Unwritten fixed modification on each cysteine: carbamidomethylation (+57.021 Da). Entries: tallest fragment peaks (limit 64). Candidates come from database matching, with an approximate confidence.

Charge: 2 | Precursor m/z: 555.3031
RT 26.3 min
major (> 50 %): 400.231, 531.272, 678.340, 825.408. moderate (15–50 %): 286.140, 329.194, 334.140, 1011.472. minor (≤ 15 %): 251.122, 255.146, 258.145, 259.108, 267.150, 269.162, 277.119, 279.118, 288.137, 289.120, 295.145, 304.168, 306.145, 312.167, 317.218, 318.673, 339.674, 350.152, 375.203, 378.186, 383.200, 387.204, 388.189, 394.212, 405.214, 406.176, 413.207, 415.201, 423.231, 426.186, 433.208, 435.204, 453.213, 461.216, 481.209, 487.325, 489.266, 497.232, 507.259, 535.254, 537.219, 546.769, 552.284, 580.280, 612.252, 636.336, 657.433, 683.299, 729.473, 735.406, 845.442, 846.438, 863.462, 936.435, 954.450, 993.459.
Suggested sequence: FVQVFGDGIK 0.90
Elemental formula: C53H80N12O14
Monoisotopic mass: 1108.5917 Da
Share of listed intensity explained: 7%
Bond coverage: 5 of 9
Source protein: 2-oxoglutarate-dependent ethylene/succinate-forming enzyme (MXAN_1466, Q1DCA0)
Neutral mass: 1108.592 Da
Annotation:
y3 317.22
y5 489.27
y6 636.34
y6 2+ 318.67
y7 735.41
y8 863.46
b3 375.20
y8-NH3 846.44
y8-H2O 2+ 423.23
Likely interfering peptide: VGEFFMAPGR, 2+, precursor 555.77. Ions: b3 286.14, y3 329.19, y4 400.23, b4 433.21, y5 531.27, b5 580.28, y6 678.34, y7 825.41, b9 936.44, y8 954.45, y9 1011.47

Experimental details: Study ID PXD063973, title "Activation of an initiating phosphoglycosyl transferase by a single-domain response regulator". The biological material was derived from Myxococcus xanthus DK 1622. Experimental condition: strain: DK1622 background; material: cells. enzyme=trypsin. The measurements used Orbitrap Exploris 480 as the mass spectrometer and HCD for fragmentation.